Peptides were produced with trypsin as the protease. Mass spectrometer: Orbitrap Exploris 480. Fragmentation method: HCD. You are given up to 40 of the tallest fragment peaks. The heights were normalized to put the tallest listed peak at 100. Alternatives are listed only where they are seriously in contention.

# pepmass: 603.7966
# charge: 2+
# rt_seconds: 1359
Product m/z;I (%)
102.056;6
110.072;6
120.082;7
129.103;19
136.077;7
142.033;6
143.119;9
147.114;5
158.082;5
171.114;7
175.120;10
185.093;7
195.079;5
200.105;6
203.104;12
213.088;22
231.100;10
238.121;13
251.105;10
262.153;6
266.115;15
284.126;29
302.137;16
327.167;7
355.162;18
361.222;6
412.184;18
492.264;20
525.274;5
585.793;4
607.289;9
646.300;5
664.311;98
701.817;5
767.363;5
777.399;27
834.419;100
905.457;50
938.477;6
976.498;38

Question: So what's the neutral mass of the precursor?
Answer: With 1.00728 as the proton mass, (m/z − 1.00728) × 2 = 1205.579 Da.

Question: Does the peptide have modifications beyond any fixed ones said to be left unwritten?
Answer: Nope.

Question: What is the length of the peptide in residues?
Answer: The peptide is 12 residues long.

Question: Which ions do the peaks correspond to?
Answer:
| m/z | ion |
|---|---|
| 102.056 | a1 |
| 143.119 | int. GL-CO |
| 171.114 | int. GL |
| 175.120 | y1 |
| 200.105 | int. AAG |
| 203.104 | a2 |
| 213.088 | b2-H2O |
| 231.100 | b2 |
| 262.153 | y2 |
| 284.126 | b3-H2O |
| 302.137 | b3 |
| 355.162 | b4-H2O |
| 361.222 | y3 |
| 412.184 | b5-H2O |
| 492.264 | y4 |
| 525.274 | b6-H2O |
| 607.289 | y5 |
| 646.300 | y6-H2O |
| 664.311 | y6 |
| 777.399 | y7 |
| 834.419 | y8 |
| 905.457 | y9 |
| 976.498 | y10 |

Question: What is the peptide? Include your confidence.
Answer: ETAAGLGDMVSR (99%)

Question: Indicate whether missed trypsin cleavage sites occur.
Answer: Missed sites: 0.

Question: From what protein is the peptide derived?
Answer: histidine kinase (C3Y92_13160, A0A4P6HLQ2, Solidesulfovibrio carbinolicus), residues 369 to 380.

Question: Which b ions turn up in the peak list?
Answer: b2 and b3.

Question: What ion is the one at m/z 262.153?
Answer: The signal at m/z 262.153 is annotated y2: the last 2 residues (SR), charge 1+.